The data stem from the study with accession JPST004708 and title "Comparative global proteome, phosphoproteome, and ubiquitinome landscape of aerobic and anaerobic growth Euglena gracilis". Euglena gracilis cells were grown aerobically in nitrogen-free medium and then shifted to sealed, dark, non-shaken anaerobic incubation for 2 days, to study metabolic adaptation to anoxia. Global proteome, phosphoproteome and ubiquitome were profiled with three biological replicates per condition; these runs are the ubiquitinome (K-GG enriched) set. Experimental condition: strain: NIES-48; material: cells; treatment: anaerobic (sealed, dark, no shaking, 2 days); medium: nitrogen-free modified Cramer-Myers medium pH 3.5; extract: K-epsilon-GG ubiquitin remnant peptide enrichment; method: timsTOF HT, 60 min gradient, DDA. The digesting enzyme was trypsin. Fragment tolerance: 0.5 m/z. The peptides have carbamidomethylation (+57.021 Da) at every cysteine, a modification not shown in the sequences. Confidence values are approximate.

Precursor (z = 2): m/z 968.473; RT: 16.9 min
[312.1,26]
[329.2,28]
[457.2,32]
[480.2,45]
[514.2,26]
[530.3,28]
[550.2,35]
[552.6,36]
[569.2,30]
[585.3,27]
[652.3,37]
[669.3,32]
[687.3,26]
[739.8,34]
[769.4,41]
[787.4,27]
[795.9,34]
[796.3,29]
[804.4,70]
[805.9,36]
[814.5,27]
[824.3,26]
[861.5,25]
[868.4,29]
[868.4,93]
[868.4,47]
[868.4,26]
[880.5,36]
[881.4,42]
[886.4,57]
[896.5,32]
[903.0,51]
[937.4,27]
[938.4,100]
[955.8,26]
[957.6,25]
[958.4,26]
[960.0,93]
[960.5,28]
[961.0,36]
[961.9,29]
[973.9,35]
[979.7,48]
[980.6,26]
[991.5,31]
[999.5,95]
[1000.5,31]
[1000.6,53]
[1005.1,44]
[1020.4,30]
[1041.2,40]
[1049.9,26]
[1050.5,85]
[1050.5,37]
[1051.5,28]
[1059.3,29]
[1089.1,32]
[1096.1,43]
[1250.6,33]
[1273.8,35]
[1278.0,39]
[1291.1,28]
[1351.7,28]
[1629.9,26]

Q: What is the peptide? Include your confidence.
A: VTQQGATTVIGGGDTATACK 99%

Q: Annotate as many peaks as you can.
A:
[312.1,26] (b3-17)
[329.2,28] (b3)
[457.2,32] (b4)
[480.2,45] (unassigned)
[514.2,26] (b5)
[530.3,28] (unassigned)
[550.2,35] (y5)
[552.6,36] (unassigned)
[569.2,30] (unassigned)
[585.3,27] (b6)
[652.3,37] (unassigned)
[669.3,32] (b7-17)
[687.3,26] (unassigned)
[739.8,34] (unassigned)
[769.4,41] (b8-18)
[787.4,27] (b8)
[795.9,34] (unassigned)
[796.3,29] (unassigned)
[804.4,70] (y17^2)
[805.9,36] (unassigned)
[814.5,27] (unassigned)
[824.3,26] (unassigned)
[861.5,25] (unassigned)
[868.4,29] (b9-18)
[868.4,93] (unassigned)
[868.4,47] (unassigned)
[868.4,26] (unassigned)
[880.5,36] (y9)
[881.4,42] (unassigned)
[886.4,57] (b9)
[896.5,32] (unassigned)
[903.0,51] (unassigned)
[937.4,27] (y10)
[938.4,100] (unassigned)
[955.8,26] (unassigned)
[957.6,25] (unassigned)
[958.4,26] (unassigned)
[960.0,93] (unassigned)
[960.5,28] (parent-17^2)
[961.0,36] (unassigned)
[961.9,29] (unassigned)
[973.9,35] (unassigned)
[979.7,48] (unassigned)
[980.6,26] (unassigned)
[991.5,31] (unassigned)
[999.5,95] (b10)
[1000.5,31] (b10 isotope)
[1000.6,53] (unassigned)
[1005.1,44] (unassigned)
[1020.4,30] (unassigned)
[1041.2,40] (unassigned)
[1049.9,26] (unassigned)
[1050.5,85] (y11)
[1050.5,37] (unassigned)
[1051.5,28] (unassigned)
[1059.3,29] (unassigned)
[1089.1,32] (unassigned)
[1096.1,43] (unassigned)
[1250.6,33] (y13)
[1273.8,35] (unassigned)
[1278.0,39] (unassigned)
[1291.1,28] (unassigned)
[1351.7,28] (y14)
[1629.9,26] (b18)

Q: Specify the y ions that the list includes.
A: y5, y9, y10, y11, y13, y14 and y17.

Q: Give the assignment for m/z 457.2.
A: Ion: b4. m/z: 457.2. Corresponds to the first 4 residues (VTQQ), charge 1+.

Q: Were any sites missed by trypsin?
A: Zero missed sites.